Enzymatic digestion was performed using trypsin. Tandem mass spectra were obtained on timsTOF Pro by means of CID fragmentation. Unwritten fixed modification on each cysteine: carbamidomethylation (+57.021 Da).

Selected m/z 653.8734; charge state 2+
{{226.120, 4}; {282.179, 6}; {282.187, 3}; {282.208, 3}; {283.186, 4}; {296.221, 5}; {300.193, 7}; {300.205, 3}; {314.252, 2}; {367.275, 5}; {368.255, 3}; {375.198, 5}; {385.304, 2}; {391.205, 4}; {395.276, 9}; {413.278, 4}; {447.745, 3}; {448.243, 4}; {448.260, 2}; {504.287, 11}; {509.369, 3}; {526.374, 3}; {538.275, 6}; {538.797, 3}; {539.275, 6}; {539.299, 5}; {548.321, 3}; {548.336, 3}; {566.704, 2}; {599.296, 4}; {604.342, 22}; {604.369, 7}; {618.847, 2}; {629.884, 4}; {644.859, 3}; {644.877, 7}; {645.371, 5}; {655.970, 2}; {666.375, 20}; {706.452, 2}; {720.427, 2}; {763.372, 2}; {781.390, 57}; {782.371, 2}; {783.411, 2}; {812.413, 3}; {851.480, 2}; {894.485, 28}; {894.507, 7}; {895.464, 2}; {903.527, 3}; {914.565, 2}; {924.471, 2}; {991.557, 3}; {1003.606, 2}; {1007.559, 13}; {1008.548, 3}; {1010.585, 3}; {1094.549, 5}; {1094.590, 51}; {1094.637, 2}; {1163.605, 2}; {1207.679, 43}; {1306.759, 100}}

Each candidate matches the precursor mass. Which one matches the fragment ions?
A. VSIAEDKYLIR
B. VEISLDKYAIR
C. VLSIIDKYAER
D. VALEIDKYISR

VLSIIDKYAER, listed as C.

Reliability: very strong, 99%
Fragment annotation: b3-H2O 282.179; b3 300.193; y3 375.198; y6 2+ 391.205; b4 413.278; y7 2+ 447.745; y8 2+ 504.287; y4 538.275; y9-H2O 2+ 538.797; y10 2+ 604.342; precursor-H2O 2+ 644.877; precursor-NH3 2+ 645.371; y6-H2O 763.372; y6 781.390; y7 894.485; b9 1003.606; y8 1007.559; y9 1094.590; y10 1207.679